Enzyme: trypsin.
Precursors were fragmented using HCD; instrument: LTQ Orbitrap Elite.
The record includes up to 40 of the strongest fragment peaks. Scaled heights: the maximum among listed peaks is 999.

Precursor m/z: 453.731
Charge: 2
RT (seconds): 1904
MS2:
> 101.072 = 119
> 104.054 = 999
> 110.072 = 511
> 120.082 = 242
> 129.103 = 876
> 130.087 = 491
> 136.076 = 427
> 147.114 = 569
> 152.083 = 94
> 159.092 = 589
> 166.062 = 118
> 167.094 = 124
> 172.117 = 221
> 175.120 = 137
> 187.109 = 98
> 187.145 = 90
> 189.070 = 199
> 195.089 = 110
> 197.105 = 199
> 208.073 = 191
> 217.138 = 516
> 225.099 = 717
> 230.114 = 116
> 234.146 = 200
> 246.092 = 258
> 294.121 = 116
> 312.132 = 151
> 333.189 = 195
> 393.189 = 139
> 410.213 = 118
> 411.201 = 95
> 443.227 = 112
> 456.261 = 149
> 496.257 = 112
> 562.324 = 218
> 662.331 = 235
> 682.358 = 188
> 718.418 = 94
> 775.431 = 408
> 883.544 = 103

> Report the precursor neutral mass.
Neutral mass: 905.447 Da; formula: (m/z − 1.00728) × 2.

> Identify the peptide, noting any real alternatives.
SHSVYWK
Chance of being right: 99%

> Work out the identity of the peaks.
y1-H2O = 129.103, b2 = 225.099, imm. W = 159.092, y1 = 147.114, imm. H = 110.072, y1-NH3 = 130.087, imm. Y = 136.076, a2 = 197.105, y2 = 333.189, y5 = 682.358, b3 = 312.132, b4-H2O = 393.189, y6++ = 410.213, b3-H2O = 294.121, y3 = 496.257, SV internal = 187.109, b4 = 411.201

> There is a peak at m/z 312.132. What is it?
Peak m/z 312.132 -> b3: the first 3 residues (SHS), charge 1+.

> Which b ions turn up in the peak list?
b2, b3 and b4.

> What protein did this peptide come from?
Acetyl-CoA carboxylase (ACC1, A0A1D8PRR7), residues 711 to 717.

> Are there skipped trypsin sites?
It has none.